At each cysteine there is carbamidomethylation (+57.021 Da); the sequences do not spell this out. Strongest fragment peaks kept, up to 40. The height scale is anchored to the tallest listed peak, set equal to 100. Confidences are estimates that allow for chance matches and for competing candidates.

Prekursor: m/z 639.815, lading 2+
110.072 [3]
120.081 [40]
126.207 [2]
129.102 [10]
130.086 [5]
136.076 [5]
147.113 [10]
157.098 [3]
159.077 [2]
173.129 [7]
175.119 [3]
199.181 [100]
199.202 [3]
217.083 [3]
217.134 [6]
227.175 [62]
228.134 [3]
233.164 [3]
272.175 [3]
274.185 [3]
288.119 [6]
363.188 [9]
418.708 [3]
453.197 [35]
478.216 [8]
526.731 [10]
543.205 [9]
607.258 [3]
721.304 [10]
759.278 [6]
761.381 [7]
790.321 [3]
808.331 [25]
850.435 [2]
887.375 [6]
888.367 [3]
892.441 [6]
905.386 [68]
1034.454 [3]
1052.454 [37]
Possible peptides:
1) IIFPSNEDTDK, probability 99%
PTMs: none
Molecular formula: C56H87N13O21
Monoisotopic mass: 1277.6139 Da
Explained intensity: 86%
Bond coverage: 8 of 10
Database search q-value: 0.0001
Protein: Drosophila dodeca-satellite protein 1 (Dp1, Q9U982)
Protein positions: 776-786
Species: Drosophila melanogaster
Precursor neutral mass: 1277.615 Da
Order not shown by the fragments: T9-D10
What each peak is: 120.081 Imm-F, 129.102 y1-H2O, 130.086 y1-NH3, 147.113 y1, 199.181 a2, 217.083 internal DT, 227.175 b2, 363.188 y3, 453.197 y8++, 478.216 y4, 526.731 y9++, 543.205 internal PSNED, 607.258 y5, 721.304 y6, 790.321 y7-H2O, 808.331 y7, 887.375 y8-H2O, 888.367 y8-NH3, 905.386 y8, 1034.454 y9-H2O, 1052.454 y9

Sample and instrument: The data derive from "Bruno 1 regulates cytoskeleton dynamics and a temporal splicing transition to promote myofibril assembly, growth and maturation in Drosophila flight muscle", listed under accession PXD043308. The sample material stems from Drosophila melanogaster. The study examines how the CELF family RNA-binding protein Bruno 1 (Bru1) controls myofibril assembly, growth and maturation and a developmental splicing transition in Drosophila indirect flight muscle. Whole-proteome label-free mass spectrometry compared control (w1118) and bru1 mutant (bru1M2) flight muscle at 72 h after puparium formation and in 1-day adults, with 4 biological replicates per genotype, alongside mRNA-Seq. Recorded for this sample: material: flight muscle. Digest: trypsin. The mass spectrometer used was Q Exactive HF, with HCD as the fragmentation method.